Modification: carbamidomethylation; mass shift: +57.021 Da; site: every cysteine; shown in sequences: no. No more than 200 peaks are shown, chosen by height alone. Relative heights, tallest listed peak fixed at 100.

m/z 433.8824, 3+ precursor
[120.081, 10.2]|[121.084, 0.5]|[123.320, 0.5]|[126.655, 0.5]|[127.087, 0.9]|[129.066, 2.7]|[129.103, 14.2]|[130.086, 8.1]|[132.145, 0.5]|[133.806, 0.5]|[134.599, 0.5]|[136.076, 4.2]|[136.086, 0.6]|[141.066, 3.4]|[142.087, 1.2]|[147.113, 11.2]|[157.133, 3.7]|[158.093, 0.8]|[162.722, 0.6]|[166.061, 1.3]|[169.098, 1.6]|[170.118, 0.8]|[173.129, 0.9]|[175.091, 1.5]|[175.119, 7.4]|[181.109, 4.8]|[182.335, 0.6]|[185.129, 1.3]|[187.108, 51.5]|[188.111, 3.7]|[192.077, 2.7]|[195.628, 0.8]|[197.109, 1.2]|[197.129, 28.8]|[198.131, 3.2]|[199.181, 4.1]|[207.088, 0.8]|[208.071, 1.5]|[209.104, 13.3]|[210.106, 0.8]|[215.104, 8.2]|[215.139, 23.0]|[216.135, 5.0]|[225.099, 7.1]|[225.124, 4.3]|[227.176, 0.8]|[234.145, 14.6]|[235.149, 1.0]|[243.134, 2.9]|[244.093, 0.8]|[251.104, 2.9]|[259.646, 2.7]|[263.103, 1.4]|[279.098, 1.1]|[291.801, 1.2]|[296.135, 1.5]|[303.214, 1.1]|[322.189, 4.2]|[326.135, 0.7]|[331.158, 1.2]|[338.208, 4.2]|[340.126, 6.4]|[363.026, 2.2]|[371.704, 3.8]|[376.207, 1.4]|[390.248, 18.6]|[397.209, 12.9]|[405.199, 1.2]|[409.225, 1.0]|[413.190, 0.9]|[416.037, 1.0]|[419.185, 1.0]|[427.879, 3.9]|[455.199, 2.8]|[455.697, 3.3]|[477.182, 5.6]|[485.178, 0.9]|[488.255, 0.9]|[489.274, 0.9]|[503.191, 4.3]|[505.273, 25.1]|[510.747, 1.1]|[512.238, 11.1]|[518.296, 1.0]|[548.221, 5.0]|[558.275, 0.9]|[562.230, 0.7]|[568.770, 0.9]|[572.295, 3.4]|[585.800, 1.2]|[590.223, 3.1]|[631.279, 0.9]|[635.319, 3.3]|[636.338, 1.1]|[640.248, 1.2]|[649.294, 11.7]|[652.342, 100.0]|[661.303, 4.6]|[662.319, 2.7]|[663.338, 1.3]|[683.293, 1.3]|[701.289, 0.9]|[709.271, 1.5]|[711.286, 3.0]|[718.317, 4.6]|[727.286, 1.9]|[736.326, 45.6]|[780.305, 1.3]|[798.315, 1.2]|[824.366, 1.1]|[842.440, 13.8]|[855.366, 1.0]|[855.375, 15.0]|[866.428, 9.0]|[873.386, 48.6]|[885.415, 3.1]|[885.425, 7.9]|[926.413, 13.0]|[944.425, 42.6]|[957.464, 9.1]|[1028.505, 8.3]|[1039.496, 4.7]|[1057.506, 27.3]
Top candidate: ELLAHSHDYSK
P(correct): 0.99
Intensity explained: 50%; Cleavages seen: 10 of 10; Neutral mass: 1298.625 Da; Residues the ladder does not order: none
Labelled peaks: y1-H2O (129.103), y1-NH3 (130.086), immonium Y (136.076), y1 (147.113), internal LA-CO (157.133), internal AH-CO (181.109), internal LA (185.129), internal LL-CO (199.181), internal HS-H2O (207.088), internal AH (209.104), internal AH M+1 (210.106), a2 (215.139), y2-H2O (216.135), internal HS (225.099), b2-H2O (225.124), internal LL (227.176), y2 (234.145), y2 M+1 (235.149), b2 (243.134), internal YS (251.104), internal DY (279.098), internal AHS (296.135), internal LAH (322.189), b3-H2O (338.208), internal SHD (340.126), y3 (397.209), precursor-H2O³⁺ (427.879), internal HSHD (477.182), internal SHDY (503.191), y4 (512.238), y10²⁺ (585.800), y5-H2O (631.279), y5 (649.294), y6-H2O (718.317), y6 (736.326), y7-H2O (855.375), y7 (873.386), b8-H2O (885.425), y8-H2O (926.413), y8 (944.425), y9-H2O (1039.496), y9 (1057.506)

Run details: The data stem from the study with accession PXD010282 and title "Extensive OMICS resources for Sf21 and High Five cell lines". The study covers Spodoptera frugiperda and Trichoplusia ni. Recorded for this sample: strain: High Five; material: cells; extract: tryptic peptides, high pH reversed-phase prefractionated; method: MaxQuant Andromeda peak list, HCD FTMS. Digest: trypsin. The peak lists were processed by MaxQuant, which moves fragments of known charge to their 1+ m/z.